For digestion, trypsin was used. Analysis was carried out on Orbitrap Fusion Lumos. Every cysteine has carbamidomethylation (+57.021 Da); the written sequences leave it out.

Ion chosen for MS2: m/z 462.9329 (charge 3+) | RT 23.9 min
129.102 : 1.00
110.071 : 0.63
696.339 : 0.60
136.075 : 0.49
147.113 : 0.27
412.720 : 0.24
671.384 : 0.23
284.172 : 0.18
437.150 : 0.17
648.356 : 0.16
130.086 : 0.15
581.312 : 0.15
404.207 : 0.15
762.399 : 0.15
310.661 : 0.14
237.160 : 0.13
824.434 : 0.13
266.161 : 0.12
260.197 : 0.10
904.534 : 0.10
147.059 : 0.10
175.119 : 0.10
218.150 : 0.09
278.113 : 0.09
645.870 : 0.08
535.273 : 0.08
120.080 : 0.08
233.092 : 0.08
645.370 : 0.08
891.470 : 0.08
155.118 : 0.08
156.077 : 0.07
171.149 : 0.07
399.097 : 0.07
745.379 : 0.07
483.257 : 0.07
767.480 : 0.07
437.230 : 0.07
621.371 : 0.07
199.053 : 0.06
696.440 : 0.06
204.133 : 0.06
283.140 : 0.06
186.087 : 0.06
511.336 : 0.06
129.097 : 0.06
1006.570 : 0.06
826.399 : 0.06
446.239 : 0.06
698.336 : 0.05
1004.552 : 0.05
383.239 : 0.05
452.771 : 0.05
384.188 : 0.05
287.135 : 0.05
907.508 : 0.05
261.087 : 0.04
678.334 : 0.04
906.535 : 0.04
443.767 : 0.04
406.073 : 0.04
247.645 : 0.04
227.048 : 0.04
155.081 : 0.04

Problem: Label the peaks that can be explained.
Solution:
- y1+ +K, 147.113
- y2+ +H, 284.172
- y3+ +V, 383.239
- y6+ +SLL, 696.440
- y7+ +A, 767.480
- y8+ +H, 904.534
- y8++, 452.771
- y12++, 645.370
- b2+ +PG, 155.081
- b3+ +Q, 283.140
- b4+ +T, 384.188
- b5+ +V, 483.257
- b6++ +H, 310.661
- b9+ +ASL, 891.470
- b9++, 446.239
- b10+ +L, 1004.552
- y1-H2O+, 129.102
- y1-NH3+, 130.086
- y2-H2O+, 266.161
- y8-H2O++, 443.767
- b9-H2O++, 437.230
- int GQT, 287.135
- imm(H), 110.071
- y12++ M+1, 645.870

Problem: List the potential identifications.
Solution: PGQTVHASLLVHK (99%)

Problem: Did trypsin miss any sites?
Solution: No missed cleavages.